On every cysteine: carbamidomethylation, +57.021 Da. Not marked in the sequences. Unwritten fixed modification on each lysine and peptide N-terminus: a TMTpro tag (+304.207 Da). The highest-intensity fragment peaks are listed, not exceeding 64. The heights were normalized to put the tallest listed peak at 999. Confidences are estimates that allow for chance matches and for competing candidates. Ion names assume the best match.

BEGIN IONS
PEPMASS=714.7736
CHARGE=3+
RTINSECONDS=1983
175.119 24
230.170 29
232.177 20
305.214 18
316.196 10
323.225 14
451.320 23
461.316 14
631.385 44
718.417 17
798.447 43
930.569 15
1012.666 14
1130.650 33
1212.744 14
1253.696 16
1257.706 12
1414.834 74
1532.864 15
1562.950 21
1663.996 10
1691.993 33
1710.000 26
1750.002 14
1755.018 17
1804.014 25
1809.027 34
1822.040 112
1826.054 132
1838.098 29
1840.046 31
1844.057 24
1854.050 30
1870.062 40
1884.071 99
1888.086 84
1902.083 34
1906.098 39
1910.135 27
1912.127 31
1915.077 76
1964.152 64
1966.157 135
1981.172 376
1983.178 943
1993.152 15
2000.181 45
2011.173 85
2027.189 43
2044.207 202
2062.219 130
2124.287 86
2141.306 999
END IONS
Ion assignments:
1691.993  b9
1130.650  b7
451.320  y1
1562.950  b8
305.214  whole tag
718.417  b3
930.569  b5
1212.744  y5
461.316  b1
1012.666  y3
1663.996  y9-H2O
Call: RQEIVAEKEK (90%)
Modified residues: only the fixed ones; Calculated mass: 2141.2990 Da; Intensity explained: 5%; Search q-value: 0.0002; Residues the ladder does not order: Q2-E3, I4-V5, A6-E7

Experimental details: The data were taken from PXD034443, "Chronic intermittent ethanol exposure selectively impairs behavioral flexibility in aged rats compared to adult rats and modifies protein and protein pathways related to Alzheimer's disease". Species: Rattus norvegicus. The sample: material: hippocampus; time: aged (70 weeks old at start); tmt mix: ethanol gavage and water gavage rats; fraction: 4. The protease used was trypsin. The experiment used Q Exactive HF as its mass spectrometer.